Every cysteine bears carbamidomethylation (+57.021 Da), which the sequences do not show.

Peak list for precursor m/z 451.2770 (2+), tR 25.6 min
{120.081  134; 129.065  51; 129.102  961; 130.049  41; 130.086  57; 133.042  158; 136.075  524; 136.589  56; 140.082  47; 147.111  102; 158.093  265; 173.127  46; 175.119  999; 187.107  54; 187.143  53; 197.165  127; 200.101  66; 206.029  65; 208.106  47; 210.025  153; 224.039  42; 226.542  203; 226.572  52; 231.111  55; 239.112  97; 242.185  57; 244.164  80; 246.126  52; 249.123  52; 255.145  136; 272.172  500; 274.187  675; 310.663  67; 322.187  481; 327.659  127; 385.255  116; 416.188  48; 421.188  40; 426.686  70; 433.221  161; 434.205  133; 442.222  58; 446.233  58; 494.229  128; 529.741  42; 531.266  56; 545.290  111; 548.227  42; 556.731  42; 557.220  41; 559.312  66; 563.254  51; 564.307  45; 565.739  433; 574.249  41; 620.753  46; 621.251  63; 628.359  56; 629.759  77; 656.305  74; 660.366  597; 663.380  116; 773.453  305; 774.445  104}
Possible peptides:
1. KITIGDVR	99%
Modifications: none
Chemical formula: C39H72N12O12
Calculated mass: 900.5393 Da
Error: +0.2 ppm
Matched intensity: 31%
Cleavages seen: 6 of 7
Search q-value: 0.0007
Source protein: L-glutamate gamma-semialdehyde dehydrogenase (pruA, A0ABX5QSU3)
Precursor neutral mass: 900.539 Da
Residues the ladder does not order: G5-D6
Annotated peaks:
ion	m/z
y1 +R	175.119
y2 +V	274.187
y4 +GD	446.233
y5 +I	559.312
y6 +T	660.366
y7 +I	773.453
b2 +KI	242.185
b6	628.359
y1-NH3	158.093

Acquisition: Biological source: Fervidobacterium changbaicum. The sample: strain: CBS-1; genome: CP026721. Digestion enzyme: trypsin. Measured on Orbitrap Exploris 480.